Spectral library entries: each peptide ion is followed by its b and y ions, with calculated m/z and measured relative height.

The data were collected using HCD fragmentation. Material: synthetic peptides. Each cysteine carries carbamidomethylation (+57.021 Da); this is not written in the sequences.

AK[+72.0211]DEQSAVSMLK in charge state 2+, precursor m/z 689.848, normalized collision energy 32
> 147.113 592 (y(1))
> 260.197 263 (y(2))
> 272.160 1000 (b(2))
> 387.187 397 (b(3))
> 391.237 95 (y(3))
> 478.269 574 (y(4))
> 554.271 11 (y(10)²⁺)
> 577.338 161 (y(5))
> 616.795 13 (b(11)²⁺)
> 644.289 160 (b(5))
> 648.375 264 (y(6))
> 654.329 90 (y(11)²⁺)
> 731.321 59 (b(6))
> 735.407 224 (y(7))
> 863.466 128 (y(8))
> 901.426 16 (b(8))
> 988.458 10 (b(9))
> 992.508 170 (y(9))
> 1107.535 954 (y(10))
> 1119.499 63 (b(10))

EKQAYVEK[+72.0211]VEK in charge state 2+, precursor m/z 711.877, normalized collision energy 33
> 147.113 341 (y(1))
> 258.145 122 (b(2))
> 276.155 60 (y(2))
> 386.203 153 (b(3))
> 620.304 97 (b(5))
> 704.383 64 (y(5))
> 1048.531 554 (b(8))
> 1147.599 1000 (b(9))

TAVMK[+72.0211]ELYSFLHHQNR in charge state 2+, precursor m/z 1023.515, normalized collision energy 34
> 173.092 76 (b(2))
> 175.119 1000 (y(1))
> 272.160 60 (b(3))
> 289.162 45 (y(2))
> 417.220 73 (y(3))
> 554.279 135 (y(4))

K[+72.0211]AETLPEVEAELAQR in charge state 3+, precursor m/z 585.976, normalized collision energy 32
> 175.119 1000 (y(1))
> 272.160 132 (b(2))
> 303.178 80 (y(2))
> 308.171 55 (b(5)²⁺)
> 374.215 344 (y(3))
> 401.203 69 (b(3))
> 421.219 136 (b(7)²⁺)
> 487.299 180 (y(4))
> 502.251 146 (b(4))
> 535.274 200 (b(9)²⁺)
> 571.296 63 (y(10)²⁺)
> 615.335 317 (b(5))
> 616.341 382 (y(5))
> 687.378 380 (y(6))
> 712.388 27 (b(6))
> 791.404 6 (b(14)²⁺)
> 816.421 267 (y(7))
> 841.430 202 (b(7))
> 915.489 85 (y(8))
> 940.499 35 (b(8))
> 1044.532 32 (y(9))
> 1141.585 40 (y(10))

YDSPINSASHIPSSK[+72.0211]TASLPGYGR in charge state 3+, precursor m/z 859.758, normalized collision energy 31
> 175.119 791 (y(1))
> 232.140 161 (y(2))
> 275.143 300 (y(5)²⁺)
> 279.098 283 (b(2))
> 366.130 167 (b(3))
> 375.201 30 (y(7)²⁺)
> 395.204 32 (y(3))
> 461.243 28 (y(9)²⁺)
> 463.182 79 (b(4))
> 549.278 1000 (y(5))
> 561.301 73 (y(10)²⁺)
> 662.362 301 (y(6))
> 690.309 79 (b(6))
> 696.859 88 (y(13)²⁺)
> 749.394 195 (y(7))
> 820.431 278 (y(8))
> 828.897 164 (b(15)²⁺)
> 865.447 143 (y(16)²⁺)
> 921.479 404 (y(9))
> 935.411 98 (b(9))
> 1001.503 510 (y(19)²⁺)
> 1106.572 112 (y(21)²⁺)
> 1121.595 83 (y(10))
> 1173.566 105 (b(22)²⁺)
> 1185.553 134 (b(11))
> 1202.077 33 (b(23)²⁺)
> 1207.601 128 (y(23)²⁺)
> 1208.627 23 (y(11))
> 1392.712 487 (y(13))
> 1887.956 25 (y(18))

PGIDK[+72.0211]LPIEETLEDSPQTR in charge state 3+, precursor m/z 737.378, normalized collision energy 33
> 155.081 69 (b(2))
> 175.119 422 (y(1))
> 251.143 71 (y(4)²⁺)
> 268.166 67 (b(3))
> 276.167 344 (y(2))
> 383.193 199 (b(4))
> 397.226 148 (b(7)²⁺)
> 453.768 50 (b(8)²⁺)
> 501.278 385 (y(4))
> 583.309 273 (b(5))
> 588.310 813 (y(5))
> 696.393 952 (b(6))
> 703.337 665 (y(6))
> 709.344 80 (y(12)²⁺)
> 793.445 65 (b(7))
> 832.380 1000 (y(7))
> 906.529 290 (b(8))
> 945.464 319 (y(8))
> 1035.572 165 (b(9))
> 1046.511 207 (y(9))
> 1164.615 91 (b(10))
> 1175.554 110 (y(10))
> 1265.662 68 (b(11))
> 1304.596 121 (y(11))

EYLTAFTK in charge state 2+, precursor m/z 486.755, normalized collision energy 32
> 147.113 529 (y(1))
> 248.160 457 (y(2))
> 284.160 55 (y(5)²⁺)
> 293.113 160 (b(2))
> 340.703 24 (y(6)²⁺)
> 395.229 351 (y(3))
> 422.234 14 (y(7)²⁺)
> 466.266 460 (y(4))
> 567.314 1000 (y(5))
> 680.398 622 (y(6))
> 826.398 6 (b(7))
> 843.461 85 (y(7))

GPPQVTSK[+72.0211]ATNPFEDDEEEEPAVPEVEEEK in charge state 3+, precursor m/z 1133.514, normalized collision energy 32
> 147.113 16 (y(1))
> 155.081 40 (b(2))
> 252.134 13 (b(3))
> 276.155 42 (y(2))
> 380.193 72 (b(4))
> 405.198 74 (y(3))
> 430.206 19 (y(7)²⁺)
> 434.232 22 (b(8)²⁺)
> 479.261 111 (b(5))
> 479.740 7 (y(8)²⁺)
> 520.275 12 (b(10)²⁺)
> 534.241 62 (y(4))
> 563.785 127 (y(10)²⁺)
> 580.309 52 (b(6))
> 633.309 51 (y(5))
> 667.341 22 (b(7))
> 762.352 13 (y(6))
> 859.404 1000 (y(7))
> 867.457 67 (b(8))
> 938.494 75 (b(9))
> 958.473 79 (y(8))
> 1007.947 2 (b(18)²⁺)
> 1029.510 41 (y(9))
> 1039.542 50 (b(10))
> 1072.469 16 (b(19)²⁺)
> 1123.479 40 (y(19)²⁺)
> 1126.563 559 (y(10))
> 1153.585 136 (b(11))
> 1231.024 8 (y(21)²⁺)
> 1255.605 41 (y(11))
> 1383.617 10 (b(25)²⁺)
> 1384.648 16 (y(12))
> 1397.706 20 (b(13))
> 1513.690 9 (y(13))
> 1526.749 11 (b(14))
> 1641.776 23 (b(15))
> 1642.733 9 (y(14))
> 1872.787 11 (y(16))

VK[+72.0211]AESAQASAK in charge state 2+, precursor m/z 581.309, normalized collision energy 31
> 147.113 60 (y(1))
> 218.150 42 (y(2))
> 300.192 474 (b(2))
> 305.182 87 (y(3))
> 329.674 4 (b(6)²⁺)
> 371.229 108 (b(3))
> 376.219 102 (y(4))
> 393.703 4 (b(7)²⁺)
> 500.271 23 (b(4))
> 504.278 35 (y(5))
> 531.775 222 (y(10)²⁺)
> 575.315 51 (y(6))
> 658.341 4 (b(6))
> 662.347 187 (y(7))
> 786.399 5 (b(7))
> 791.389 322 (y(8))
> 862.427 1000 (y(9))
> 1062.543 70 (y(10))

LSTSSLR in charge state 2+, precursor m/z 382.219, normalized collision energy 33
> 175.119 1000 (y(1))
> 201.123 39 (b(2))
> 288.203 217 (y(2))
> 302.171 361 (b(3))
> 375.235 14 (y(3))

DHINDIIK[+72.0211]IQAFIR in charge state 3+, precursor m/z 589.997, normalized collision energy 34
> 175.119 1000 (y(1))
> 253.093 480 (b(2))
> 288.203 234 (y(2))
> 366.177 227 (b(3))
> 435.271 103 (y(3))
> 506.309 427 (y(4))
> 595.247 825 (b(5))
> 634.367 851 (y(5))
> 708.331 552 (b(6))
> 747.451 969 (y(6))
> 821.415 495 (b(7))
> 947.567 555 (y(7))
> 1021.531 119 (b(8))